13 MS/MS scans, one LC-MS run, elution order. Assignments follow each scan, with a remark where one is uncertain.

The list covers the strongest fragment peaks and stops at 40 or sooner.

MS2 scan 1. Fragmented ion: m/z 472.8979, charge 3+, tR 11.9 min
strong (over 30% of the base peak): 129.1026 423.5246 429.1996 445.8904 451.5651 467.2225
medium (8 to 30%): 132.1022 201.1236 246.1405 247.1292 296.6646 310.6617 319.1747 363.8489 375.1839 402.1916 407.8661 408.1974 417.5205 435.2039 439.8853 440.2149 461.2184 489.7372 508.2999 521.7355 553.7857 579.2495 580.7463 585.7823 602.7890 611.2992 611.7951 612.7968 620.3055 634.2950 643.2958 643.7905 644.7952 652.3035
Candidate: KKNHEEEM[Oxidation]KDL
Certainty: confident
Formula: C58H97N17O22S | Calculated mass: 1415.6715 Da | Mass error: +0.3 ppm
Matched peaks:
* 132.1022 = y1
* 247.1292 = y2
* 580.7463 = y9^2
* 644.7952 = y10^2
* 129.1026 = b2^2
* 508.2999 = b4
* 319.1747 = b5^2
* 521.7355 = b8^2
* 585.7823 = b9^2
* 643.2958 = b10^2
* 612.7968 = y10-CH4SO^2
* 246.1405 = b4-NH3^2
* 310.6617 = b5-NH3^2
* 375.1839 = b6-NH3^2
* 634.2950 = b10-H2O^2
* 451.5651 = p-CH4SO^3
* 467.2225 = p-NH3^3

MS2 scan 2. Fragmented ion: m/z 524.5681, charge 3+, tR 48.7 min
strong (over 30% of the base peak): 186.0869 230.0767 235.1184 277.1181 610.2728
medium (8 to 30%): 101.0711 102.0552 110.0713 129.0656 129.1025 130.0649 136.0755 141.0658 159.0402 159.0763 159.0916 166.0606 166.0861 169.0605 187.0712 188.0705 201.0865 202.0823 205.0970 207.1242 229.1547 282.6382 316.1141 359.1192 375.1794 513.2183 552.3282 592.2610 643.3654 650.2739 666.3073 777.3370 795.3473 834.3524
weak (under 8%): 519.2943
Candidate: GQPHGGGWGQPHGGGW
Certainty: fairly confident
Formula: C70H90N24O19 | Calculated mass: 1570.6814 Da | Mass error: +0.7 ppm
Matched peaks:
* 205.0970 = y1
* 513.2183 = y5
* 610.2728 = y6
* 795.3473 = y8
* 186.0869 = b2
* 777.3370 = b8
* 834.3524 = b9
* 169.0605 = b2-NH3
* 592.2610 = internal PHGGGW
* 101.0711 = Q immonium
* 110.0713 = H immonium
* 159.0916 = W immonium

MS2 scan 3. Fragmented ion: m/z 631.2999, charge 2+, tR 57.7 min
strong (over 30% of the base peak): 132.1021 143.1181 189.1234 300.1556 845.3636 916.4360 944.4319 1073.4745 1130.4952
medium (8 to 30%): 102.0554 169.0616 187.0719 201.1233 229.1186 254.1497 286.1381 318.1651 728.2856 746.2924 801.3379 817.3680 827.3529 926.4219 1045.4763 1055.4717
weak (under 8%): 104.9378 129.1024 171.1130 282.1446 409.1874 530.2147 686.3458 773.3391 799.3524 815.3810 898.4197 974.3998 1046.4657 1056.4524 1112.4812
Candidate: EEDRDTVVEGL
Certainty: confident
Formula: C51H84N14O23 | Calculated mass: 1260.5834 Da | Mass error: +1.5 ppm
Matched peaks:
* 132.1021 = y1
* 189.1234 = y2
* 318.1651 = y3
* 746.2924 = b6
* 845.3636 = b7
* 944.4319 = b8
* 1073.4745 = b9
* 1130.4952 = b10
* 171.1130 = y2-H2O
* 300.1556 = y3-H2O
* 728.2856 = b6-H2O
* 827.3529 = b7-H2O
* 926.4219 = b8-H2O
* 1055.4717 = b9-H2O
* 1056.4524 = b9-NH3
* 1112.4812 = b10-H2O
* 102.0554 = a1
* 817.3680 = a7
* 916.4360 = a8
* 1045.4763 = a9
* 169.0616 = internal EG-H2O
* 187.0719 = internal EG
* 201.1233 = internal TV
* 229.1186 = internal VE
* 286.1381 = internal VEG

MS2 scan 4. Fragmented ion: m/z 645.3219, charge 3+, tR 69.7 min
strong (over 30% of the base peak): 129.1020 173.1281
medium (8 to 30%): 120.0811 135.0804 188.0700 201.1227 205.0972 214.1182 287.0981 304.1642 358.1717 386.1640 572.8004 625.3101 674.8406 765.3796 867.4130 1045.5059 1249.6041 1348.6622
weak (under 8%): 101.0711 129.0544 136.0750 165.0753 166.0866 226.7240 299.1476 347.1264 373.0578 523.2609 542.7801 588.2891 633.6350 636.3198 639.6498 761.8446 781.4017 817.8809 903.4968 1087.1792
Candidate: TVGDNVVSGSDDRTVKVW
Certainty: fairly confident
Formula: C82H132N24O30 | Calculated mass: 1932.9541 Da | Mass error: -5.3 ppm
Matched peaks:
* 205.0972 = y1
* 304.1642 = y2
* 903.4968 = y7
* 1249.6041 = y11
* 625.3101 = y11^2
* 1348.6622 = y12
* 674.8406 = y12^2
* 781.4017 = y14^2
* 867.4130 = y16^2
* 201.1227 = b2
* 572.8004 = y10-H2O^2
* 173.1281 = a2
* 639.6498 = p-NH3^3
* 214.1182 = internal NV
* 287.0981 = internal GDN
* 386.1640 = internal VGDN

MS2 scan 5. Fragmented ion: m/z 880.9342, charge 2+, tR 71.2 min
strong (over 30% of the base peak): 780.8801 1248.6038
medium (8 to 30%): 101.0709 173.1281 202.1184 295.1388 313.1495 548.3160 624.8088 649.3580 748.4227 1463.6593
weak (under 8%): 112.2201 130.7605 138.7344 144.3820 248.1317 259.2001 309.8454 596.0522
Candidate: SLPSQPC[Carbamidomethyl]NEVTPRIY
Certainty: fairly confident
Formula: C76H121N21O25S | Calculated mass: 1759.8563 Da | Mass error: -1.4 ppm
Matched peaks:
* 548.3160 = y4
* 649.3580 = y5
* 748.4227 = y6
* 1248.6038 = y10
* 624.8088 = y10^2
* 780.8801 = y13^2
* 173.1281 = a2
* 295.1388 = internal PSQ-H2O
* 313.1495 = internal PSQ
* 101.0709 = Q immonium

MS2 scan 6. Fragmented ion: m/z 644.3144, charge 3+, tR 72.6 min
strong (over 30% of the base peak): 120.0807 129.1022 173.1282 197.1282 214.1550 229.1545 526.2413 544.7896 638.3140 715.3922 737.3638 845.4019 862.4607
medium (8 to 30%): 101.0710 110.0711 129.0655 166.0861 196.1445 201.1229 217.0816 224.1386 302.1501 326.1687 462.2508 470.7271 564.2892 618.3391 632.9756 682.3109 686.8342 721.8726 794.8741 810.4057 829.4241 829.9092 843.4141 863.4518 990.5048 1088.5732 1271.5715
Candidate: QITDTTGSHQFPAMQRL
Certainty: confident
Formula: C82H131N25O27S | Calculated mass: 1929.9367 Da | Mass error: -7.9 ppm
Matched peaks:
* 618.3391 = y5
* 715.3922 = y6
* 862.4607 = y7
* 990.5048 = y8
* 564.2892 = y9^2
* 686.8342 = y12^2
* 737.3638 = y13^2
* 794.8741 = y14^2
* 845.4019 = y15^2
* 224.1386 = b2-H2O
* 326.1687 = b3-NH3
* 526.2413 = b10-H2O^2
* 101.0710 = a1
* 214.1550 = a2
* 638.3140 = p-H2O^3
* 217.0816 = internal TD
* 110.0711 = H immonium
* 120.0807 = F immonium

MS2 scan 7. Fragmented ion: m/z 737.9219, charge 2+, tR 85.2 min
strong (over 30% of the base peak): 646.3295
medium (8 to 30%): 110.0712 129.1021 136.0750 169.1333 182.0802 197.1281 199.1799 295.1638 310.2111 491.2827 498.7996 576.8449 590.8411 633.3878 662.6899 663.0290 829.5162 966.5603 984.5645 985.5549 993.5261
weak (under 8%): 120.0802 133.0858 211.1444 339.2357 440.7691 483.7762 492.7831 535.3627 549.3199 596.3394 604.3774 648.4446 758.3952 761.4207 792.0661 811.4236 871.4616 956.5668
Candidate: FVRAGDPKLPVLY
Certainty: fairly confident
Formula: C71H111N17O17 | Calculated mass: 1473.8344 Da | Mass error: -3.5 ppm
Matched peaks:
* 182.0802 = y1
* 295.1638 = y2
* 491.2827 = y4
* 604.3774 = y5
* 829.5162 = y7
* 646.3295 = b6
* 871.4616 = b8
* 984.5645 = b9
* 492.7831 = b9^2
* 590.8411 = b11^2
* 966.5603 = b9-H2O
* 483.7762 = b9-H2O^2
* 956.5668 = a9
* 169.1333 = internal PV-CO
* 197.1281 = internal PV
* 211.1444 = internal LP
* 310.2111 = internal LPV
* 339.2357 = internal PKL
* 648.4446 = internal PKLPVL
* 120.0802 = F immonium
* 136.0750 = Y immonium

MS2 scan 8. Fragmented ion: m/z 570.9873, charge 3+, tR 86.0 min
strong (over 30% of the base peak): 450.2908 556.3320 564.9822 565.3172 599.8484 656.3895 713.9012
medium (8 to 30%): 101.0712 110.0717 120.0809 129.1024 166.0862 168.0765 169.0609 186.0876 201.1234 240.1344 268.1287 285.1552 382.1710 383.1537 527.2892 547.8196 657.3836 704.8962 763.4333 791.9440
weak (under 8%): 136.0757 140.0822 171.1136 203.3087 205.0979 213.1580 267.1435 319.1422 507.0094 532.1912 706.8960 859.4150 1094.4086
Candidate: QGVDLSPDITRQRIL
Certainty: confident
Formula: C73H127N23O24 | Calculated mass: 1709.9424 Da | Mass error: -1.4 ppm
Matched peaks:
* 450.2908 = y7^2
* 556.3320 = y9^2
* 599.8484 = y10^2
* 656.3895 = y11^2
* 713.9012 = y12^2
* 763.4333 = y13^2
* 791.9440 = y14^2
* 186.0876 = b2
* 285.1552 = b3
* 547.8196 = y9-NH3^2
* 704.8962 = y12-H2O^2
* 168.0765 = b2-H2O
* 169.0609 = b2-NH3
* 267.1435 = b3-H2O
* 268.1287 = b3-NH3
* 382.1710 = b4-H2O
* 383.1537 = b4-NH3
* 101.0712 = a1
* 564.9822 = p-H2O^3
* 565.3172 = p-NH3^3
* 201.1234 = internal LS

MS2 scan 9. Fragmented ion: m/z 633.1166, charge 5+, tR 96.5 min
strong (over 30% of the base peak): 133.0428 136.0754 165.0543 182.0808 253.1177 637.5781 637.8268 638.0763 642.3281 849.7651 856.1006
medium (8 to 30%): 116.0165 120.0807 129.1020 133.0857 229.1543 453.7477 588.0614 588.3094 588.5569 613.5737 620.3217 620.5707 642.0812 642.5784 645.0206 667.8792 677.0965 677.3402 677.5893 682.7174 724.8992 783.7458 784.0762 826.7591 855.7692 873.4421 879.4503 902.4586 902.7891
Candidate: SRNSKPVHTTILNPHIHLMGDESAC[Carbamidomethyl]IAY
Certainty: fairly confident
Formula: C136H217N41O42S2 | Calculated mass: 3160.5546 Da | Mass error: -2.5 ppm
Matched peaks:
* 182.0808 = y1
* 253.1177 = y2
* 453.7477 = b8^2
* 667.8792 = b12^2
* 724.8992 = b13^2
* 645.0206 = b17^3
* 682.7174 = b18^3
* 783.7458 = b21^3
* 826.7591 = b22^3
* 855.7692 = b23^3
* 879.4503 = b24^3
* 133.0428 = C(cam) immonium
* 136.0754 = Y immonium
* 784.0762 = b21^3+i
* 856.1006 = b23^3+i

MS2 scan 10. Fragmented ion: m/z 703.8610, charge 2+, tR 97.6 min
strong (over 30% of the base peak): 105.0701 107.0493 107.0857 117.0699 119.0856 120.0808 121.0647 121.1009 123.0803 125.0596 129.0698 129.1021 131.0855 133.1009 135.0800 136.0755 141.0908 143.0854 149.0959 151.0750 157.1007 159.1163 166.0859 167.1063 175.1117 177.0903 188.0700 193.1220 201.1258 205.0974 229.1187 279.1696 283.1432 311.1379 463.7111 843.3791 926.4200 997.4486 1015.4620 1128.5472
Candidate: IHC[Carbamidomethyl]FEGVTAIIF
Certainty: fairly confident
Formula: C66H99N15O17S | Calculated mass: 1405.7064 Da | Mass error: +0.7 ppm
Matched peaks:
* 166.0859 = y1
* 279.1696 = y2
* 843.3791 = b7
* 1015.4620 = b9
* 1128.5472 = b10
* 926.4200 = b8-H2O
* 463.7111 = b8-H2O^2
* 997.4486 = b9-H2O
* 120.0808 = F immonium

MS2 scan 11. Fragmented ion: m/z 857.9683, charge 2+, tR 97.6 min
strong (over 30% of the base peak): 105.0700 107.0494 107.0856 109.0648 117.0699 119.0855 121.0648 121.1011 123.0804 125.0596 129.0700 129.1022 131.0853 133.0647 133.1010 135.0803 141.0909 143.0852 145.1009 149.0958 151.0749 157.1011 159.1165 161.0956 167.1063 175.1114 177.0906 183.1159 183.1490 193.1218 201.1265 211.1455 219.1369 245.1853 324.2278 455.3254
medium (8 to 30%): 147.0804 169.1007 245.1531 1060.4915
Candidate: VKWDDDSTIVTPIIL
Certainty: tentative
Matched peaks:
* 245.1853 = y2
* 455.3254 = y4
* 1060.4915 = b9
* 211.1455 = b2-NH3

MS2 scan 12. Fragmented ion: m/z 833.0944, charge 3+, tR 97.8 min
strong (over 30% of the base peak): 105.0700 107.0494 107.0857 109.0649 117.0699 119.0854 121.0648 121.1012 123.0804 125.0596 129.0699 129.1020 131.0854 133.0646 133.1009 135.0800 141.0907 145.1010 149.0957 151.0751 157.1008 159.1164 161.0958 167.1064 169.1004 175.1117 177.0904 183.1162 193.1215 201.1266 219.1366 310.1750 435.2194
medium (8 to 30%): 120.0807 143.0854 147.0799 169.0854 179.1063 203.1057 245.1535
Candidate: ADKLIAEGTVTLQEFEEEIAKY
Certainty: tentative
Matched peaks:
* 310.1750 = y2
* 147.0799 = y2-NH3^2
* 120.0807 = F immonium

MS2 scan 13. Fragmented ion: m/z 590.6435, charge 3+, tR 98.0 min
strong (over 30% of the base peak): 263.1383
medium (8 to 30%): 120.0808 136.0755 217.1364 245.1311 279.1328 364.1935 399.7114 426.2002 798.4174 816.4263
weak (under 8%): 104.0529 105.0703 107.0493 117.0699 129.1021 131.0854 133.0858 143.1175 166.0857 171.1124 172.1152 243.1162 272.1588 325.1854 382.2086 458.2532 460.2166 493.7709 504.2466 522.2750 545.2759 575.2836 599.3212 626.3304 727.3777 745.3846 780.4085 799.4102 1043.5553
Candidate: MIAQTVTAVAGLTSYPF
Certainty: confident
Formula: C81H128N18O24S | Calculated mass: 1768.9070 Da | Mass error: +1.0 ppm
Matched peaks:
* 166.0857 = y1
* 263.1383 = y2
* 426.2002 = y3
* 245.1311 = b2
* 545.2759 = b5
* 745.3846 = b7
* 816.4263 = b8
* 1043.5553 = b11
* 626.3304 = b6-H2O
* 798.4174 = b8-H2O
* 799.4102 = b8-NH3
* 217.1364 = a2
* 143.1175 = internal AV-CO
* 171.1124 = internal AV
* 272.1588 = internal VTA
* 104.0529 = M immonium
* 120.0808 = F immonium
* 136.0755 = Y immonium

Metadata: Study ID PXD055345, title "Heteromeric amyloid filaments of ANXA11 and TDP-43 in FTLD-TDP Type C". The material is from Homo sapiens. The sample: material: prefrontal cortex, sarkosyl-insoluble filament extract; clinical group: FTLD-TDP type C; extract: sarkosyl-insoluble, chymotrypsin digest; fraction: 5. The protease here was chymotrypsin. The instrument was Q Exactive Plus, and the fragmentation method was HCD.